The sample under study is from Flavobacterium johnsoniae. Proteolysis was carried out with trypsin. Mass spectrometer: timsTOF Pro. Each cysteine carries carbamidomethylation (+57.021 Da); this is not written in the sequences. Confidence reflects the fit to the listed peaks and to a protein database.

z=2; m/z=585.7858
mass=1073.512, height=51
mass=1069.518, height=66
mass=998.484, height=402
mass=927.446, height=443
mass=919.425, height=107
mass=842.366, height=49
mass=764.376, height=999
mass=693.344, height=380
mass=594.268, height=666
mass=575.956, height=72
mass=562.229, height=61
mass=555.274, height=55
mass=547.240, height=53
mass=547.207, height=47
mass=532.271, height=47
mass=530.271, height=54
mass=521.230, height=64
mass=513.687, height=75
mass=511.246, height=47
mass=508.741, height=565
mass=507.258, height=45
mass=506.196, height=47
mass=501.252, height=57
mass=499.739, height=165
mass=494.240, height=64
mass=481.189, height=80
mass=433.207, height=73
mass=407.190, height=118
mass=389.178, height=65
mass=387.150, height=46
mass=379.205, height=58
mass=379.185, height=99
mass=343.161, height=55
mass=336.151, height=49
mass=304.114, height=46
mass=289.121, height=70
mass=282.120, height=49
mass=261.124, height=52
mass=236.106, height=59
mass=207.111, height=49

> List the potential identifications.
TAAYAVTDSSGK (confidence 99%)

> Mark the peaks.
594.268: y6; 693.344: y7; 764.376: y8; 927.446: y9; 998.484: y10; 499.739: y10²⁺; 1069.518: y11; 407.190: b4; 289.121: y6-NH3²⁺; 389.178: b4-H2O; 304.114: internal TDS

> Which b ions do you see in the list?
b4.

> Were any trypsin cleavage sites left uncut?
Zero.

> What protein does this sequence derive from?
Outer membrane receptor proteins, mostly Fe transport (SAMN05444388_102258, A0A1M5IUG1), residues 56 to 67.

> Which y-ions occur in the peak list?
y6, y7, y8, y9, y10 and y11.